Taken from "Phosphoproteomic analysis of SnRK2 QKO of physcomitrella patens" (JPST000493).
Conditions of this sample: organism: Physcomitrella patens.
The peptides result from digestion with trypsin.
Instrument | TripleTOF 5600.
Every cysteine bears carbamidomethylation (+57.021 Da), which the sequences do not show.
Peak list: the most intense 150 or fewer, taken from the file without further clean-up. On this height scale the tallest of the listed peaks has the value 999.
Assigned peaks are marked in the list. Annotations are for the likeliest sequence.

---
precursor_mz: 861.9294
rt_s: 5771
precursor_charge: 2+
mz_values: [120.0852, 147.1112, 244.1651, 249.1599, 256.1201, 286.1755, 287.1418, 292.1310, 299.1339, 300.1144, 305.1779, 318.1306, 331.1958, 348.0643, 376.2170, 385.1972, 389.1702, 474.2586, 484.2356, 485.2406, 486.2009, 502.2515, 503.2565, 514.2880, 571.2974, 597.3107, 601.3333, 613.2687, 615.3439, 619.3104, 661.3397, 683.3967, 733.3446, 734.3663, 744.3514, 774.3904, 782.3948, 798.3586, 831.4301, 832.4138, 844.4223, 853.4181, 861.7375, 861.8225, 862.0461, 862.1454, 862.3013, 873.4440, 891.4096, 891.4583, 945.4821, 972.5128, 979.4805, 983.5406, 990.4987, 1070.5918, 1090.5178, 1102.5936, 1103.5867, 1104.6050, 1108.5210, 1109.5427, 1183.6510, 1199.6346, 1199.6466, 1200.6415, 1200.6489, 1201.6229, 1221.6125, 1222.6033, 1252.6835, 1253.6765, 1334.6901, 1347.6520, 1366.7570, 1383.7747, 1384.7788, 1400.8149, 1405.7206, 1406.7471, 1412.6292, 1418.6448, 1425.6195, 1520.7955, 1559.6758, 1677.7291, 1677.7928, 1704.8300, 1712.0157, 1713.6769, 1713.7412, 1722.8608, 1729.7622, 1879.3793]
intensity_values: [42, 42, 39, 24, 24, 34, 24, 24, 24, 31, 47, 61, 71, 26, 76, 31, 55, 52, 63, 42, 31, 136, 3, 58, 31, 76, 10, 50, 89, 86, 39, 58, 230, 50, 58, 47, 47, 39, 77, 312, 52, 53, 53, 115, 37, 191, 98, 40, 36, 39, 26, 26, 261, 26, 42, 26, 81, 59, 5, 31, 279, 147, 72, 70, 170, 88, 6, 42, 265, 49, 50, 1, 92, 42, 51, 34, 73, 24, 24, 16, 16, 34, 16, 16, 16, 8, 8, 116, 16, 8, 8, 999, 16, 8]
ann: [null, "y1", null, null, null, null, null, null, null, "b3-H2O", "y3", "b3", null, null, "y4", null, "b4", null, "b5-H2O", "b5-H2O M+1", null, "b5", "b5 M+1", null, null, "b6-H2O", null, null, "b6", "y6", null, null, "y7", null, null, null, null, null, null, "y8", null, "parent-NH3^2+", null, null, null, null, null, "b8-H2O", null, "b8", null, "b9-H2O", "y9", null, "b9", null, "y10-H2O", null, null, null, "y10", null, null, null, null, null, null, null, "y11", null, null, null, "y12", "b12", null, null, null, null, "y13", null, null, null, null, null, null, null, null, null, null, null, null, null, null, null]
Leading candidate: TTDALLEFVNNEAGTK
P(correct): 99%
Mods: none; Calculated mass: 1721.8472 Da; Matched intensity: 40%; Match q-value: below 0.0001; Precursor neutral mass: 1721.844 Da; Order taken from the database: T1-D3, N11-E12, G14-T15